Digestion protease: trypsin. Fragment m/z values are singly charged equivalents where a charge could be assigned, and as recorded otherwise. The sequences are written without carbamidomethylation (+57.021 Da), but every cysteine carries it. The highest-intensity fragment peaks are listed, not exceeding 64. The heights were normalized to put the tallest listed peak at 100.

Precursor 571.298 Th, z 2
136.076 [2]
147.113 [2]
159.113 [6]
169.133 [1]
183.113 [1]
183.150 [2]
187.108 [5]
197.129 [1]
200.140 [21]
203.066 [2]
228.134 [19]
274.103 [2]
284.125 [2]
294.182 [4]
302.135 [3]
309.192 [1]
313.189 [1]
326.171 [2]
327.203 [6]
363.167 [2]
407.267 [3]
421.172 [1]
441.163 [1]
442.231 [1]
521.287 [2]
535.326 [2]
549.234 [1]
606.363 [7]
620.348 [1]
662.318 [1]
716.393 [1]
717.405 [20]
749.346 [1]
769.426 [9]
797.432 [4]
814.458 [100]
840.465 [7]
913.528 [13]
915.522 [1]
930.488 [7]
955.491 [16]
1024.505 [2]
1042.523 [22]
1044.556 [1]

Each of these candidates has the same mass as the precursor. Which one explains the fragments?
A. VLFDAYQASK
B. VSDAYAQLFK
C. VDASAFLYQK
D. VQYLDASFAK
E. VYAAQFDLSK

Selected: B, VSDAYAQLFK. Match counts for b and y ions: 2 for A, 11 for B, 3 for C, 3 for D and 2 for E.

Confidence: 99%
Fragment ions: 136.076: imm(Y), 147.113: y1+, 159.113: a2+, 187.108: b2+, 274.103: internal-SDA, 284.125: b3-H2O+, 294.182: y2+, 302.135: b3+, 313.189: internal-AQL, 363.167: internal-YAQ, 407.267: y3+, 421.172: internal-DAYA, 535.326: y4+, 606.363: y5+, 769.426: y6+, 840.465: y7+, 955.491: y8+, 1024.505: y9-H2O+, 1042.523: y9+